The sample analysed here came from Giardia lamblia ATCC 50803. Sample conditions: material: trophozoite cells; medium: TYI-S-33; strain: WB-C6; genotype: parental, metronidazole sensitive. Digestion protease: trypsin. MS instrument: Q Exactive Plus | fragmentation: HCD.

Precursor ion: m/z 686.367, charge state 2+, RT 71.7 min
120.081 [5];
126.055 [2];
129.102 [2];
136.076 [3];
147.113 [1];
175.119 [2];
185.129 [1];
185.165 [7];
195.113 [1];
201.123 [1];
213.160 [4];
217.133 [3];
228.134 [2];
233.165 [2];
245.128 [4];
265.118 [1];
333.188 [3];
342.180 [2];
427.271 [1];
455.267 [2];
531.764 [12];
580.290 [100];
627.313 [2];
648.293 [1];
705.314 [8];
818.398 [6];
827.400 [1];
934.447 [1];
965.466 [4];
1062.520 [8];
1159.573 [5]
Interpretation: VIPPFIGDAETGR - very strong, 99%
Modified residues: none; Monoisotopic mass: 1370.7194 Da; Intensity explained: 90%; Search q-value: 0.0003; Protein's organism: Giardia intestinalis; Observed mass: 1370.719 Da
Peak labels:
175.119	y1
333.188	y3
648.293	y6
705.314	y7
818.398	y8
965.466	y9
1062.520	y10
531.764	y10²⁺
1159.573	y11
580.290	y11²⁺
213.160	b2
185.165	a2
195.113	int PP
217.133	int PF-CO
245.128	int PF
342.180	int PPF
455.267	int IPPF
627.313	int PPFIGD
120.081	Imm-F